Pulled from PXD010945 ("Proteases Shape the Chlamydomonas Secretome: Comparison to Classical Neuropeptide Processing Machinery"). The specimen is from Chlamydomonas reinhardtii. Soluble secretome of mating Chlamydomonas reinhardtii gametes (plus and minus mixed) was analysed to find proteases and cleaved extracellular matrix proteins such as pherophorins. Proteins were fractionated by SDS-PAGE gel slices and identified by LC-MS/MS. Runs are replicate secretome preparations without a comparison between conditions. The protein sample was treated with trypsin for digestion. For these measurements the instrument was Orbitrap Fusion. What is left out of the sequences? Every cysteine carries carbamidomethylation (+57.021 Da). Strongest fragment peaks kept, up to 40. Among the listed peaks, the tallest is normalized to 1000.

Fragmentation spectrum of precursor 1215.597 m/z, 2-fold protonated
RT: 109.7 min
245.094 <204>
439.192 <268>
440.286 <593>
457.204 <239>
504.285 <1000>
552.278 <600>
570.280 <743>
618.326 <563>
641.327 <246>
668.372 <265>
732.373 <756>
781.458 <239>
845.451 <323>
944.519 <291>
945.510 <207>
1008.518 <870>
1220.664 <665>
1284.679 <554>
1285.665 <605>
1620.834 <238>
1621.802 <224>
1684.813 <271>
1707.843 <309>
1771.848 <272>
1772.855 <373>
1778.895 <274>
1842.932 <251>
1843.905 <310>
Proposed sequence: ATGTGSIASGDEVYLYINNPM[Oxidation]LK (0.90)
PTMs: oxidation on M21 | Calculated monoisotopic mass: 2429.1784 Da | Intensity explained: 76% | Cleavages seen: 8 of 22 | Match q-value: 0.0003 | From protein: Uncharacterized protein (CHLRE_09g406600v5, A8J7S1) | Species: Chlamydomonas reinhardtii | Stretches of unproven order: A1-A8, G10-V13, Y14-L15, P20-K23
Assignments:
245.094 <204> = internal PM[Oxidation]
439.192 <268> = unassigned
440.286 <593> = y4-CH4SO
457.204 <239> = b6-H2O
504.285 <1000> = y4
552.278 <600> = unassigned
570.280 <743> = b7-H2O
618.326 <563> = y5
641.327 <246> = b8-H2O
668.372 <265> = y6-CH4SO
732.373 <756> = y6
781.458 <239> = y7-CH4SO
845.451 <323> = y7
944.519 <291> = y8-CH4SO
945.510 <207> = unassigned
1008.518 <870> = y8
1220.664 <665> = y10-CH4SO
1284.679 <554> = y10
1285.665 <605> = unassigned
1620.834 <238> = y14-CH4SO
1621.802 <224> = unassigned
1684.813 <271> = y14
1707.843 <309> = unassigned
1771.848 <272> = y15
1772.855 <373> = y15 isotope
1778.895 <274> = y16-CH4SO
1842.932 <251> = unassigned
1843.905 <310> = unassigned